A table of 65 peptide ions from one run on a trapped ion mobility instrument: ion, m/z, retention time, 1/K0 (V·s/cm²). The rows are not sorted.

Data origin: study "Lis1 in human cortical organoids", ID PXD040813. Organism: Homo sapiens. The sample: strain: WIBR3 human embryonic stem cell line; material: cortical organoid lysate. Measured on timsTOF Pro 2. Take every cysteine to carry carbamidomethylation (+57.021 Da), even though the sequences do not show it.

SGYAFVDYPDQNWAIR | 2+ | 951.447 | 65.4 min | 1.085
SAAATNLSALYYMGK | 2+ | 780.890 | 55.5 min | 0.978
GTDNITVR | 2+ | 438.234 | 10.8 min | 0.741
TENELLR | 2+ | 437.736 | 15.8 min | 0.757
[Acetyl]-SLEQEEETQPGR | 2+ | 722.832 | 30.3 min | 0.932
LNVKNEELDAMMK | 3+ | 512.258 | 41.0 min | 0.779
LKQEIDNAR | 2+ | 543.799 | 6.1 min | 0.833
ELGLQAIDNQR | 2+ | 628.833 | 40.3 min | 0.899
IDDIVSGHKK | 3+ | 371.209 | 7.0 min | 0.676
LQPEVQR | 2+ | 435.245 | 10.4 min | 0.738
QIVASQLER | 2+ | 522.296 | 23.1 min | 0.837
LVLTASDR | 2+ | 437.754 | 16.6 min | 0.763
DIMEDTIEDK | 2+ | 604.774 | 40.6 min | 0.846
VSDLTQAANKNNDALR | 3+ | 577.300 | 21.6 min | 0.807
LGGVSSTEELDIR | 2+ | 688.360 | 42.9 min | 0.933
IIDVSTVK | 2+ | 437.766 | 27.3 min | 0.770
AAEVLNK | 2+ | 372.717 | 6.2 min | 0.698
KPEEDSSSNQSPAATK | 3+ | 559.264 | 2.8 min | 0.737
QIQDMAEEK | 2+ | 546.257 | 14.9 min | 0.865
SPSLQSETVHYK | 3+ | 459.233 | 19.3 min | 0.736
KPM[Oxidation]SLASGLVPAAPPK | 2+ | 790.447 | 37.6 min | 0.995
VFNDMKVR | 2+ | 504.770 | 17.9 min | 0.834
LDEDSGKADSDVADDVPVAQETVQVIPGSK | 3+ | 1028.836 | 57.5 min | 0.992
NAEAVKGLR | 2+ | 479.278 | 7.1 min | 0.822
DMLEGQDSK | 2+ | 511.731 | 13.3 min | 0.809
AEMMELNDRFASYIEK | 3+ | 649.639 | 58.0 min | 0.845
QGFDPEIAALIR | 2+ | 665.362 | 67.0 min | 0.904
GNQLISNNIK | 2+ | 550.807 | 22.7 min | 0.851
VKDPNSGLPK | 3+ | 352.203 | 8.5 min | 0.672
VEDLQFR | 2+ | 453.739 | 27.7 min | 0.773
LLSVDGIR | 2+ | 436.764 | 39.2 min | 0.789
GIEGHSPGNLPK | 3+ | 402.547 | 15.3 min | 0.680
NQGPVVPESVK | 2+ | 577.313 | 22.4 min | 0.842
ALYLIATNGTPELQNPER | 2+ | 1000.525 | 59.0 min | 1.105
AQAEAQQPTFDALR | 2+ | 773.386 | 37.9 min | 0.979
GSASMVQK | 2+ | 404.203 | 3.2 min | 0.711
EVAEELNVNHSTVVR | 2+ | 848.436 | 31.3 min | 1.038
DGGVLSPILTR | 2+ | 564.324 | 55.0 min | 0.841
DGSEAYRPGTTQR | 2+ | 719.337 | 8.5 min | 0.937
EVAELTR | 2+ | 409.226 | 12.8 min | 0.750
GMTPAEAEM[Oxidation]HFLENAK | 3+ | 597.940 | 48.6 min | 0.849
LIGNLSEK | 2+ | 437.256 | 21.0 min | 0.761
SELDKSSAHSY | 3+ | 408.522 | 8.7 min | 0.685
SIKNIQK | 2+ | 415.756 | 1.6 min | 0.729
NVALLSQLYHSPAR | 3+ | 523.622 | 50.9 min | 0.765
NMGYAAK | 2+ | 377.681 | 4.6 min | 0.693
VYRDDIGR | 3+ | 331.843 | 8.1 min | 0.659
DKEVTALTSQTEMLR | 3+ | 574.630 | 44.1 min | 0.821
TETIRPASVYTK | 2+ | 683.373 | 19.4 min | 0.946
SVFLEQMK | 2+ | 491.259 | 37.7 min | 0.803
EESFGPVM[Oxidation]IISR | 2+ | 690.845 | 53.7 min | 0.924
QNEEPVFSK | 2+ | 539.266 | 17.3 min | 0.831
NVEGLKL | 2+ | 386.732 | 25.9 min | 0.726
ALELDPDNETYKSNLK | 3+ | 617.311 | 38.9 min | 0.873
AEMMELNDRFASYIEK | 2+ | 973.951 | 57.9 min | 1.108
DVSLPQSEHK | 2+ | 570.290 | 13.1 min | 0.854
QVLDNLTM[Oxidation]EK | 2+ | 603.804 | 31.8 min | 0.889
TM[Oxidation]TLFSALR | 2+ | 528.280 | 48.1 min | 0.830
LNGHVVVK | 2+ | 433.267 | 7.3 min | 0.783
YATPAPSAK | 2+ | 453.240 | 10.3 min | 0.750
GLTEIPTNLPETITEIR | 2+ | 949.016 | 72.7 min | 1.098
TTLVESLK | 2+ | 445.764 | 31.0 min | 0.766
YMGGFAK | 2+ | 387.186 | 17.4 min | 0.705
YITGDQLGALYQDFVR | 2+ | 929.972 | 78.0 min | 1.056
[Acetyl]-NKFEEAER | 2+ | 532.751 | 7.3 min | 0.833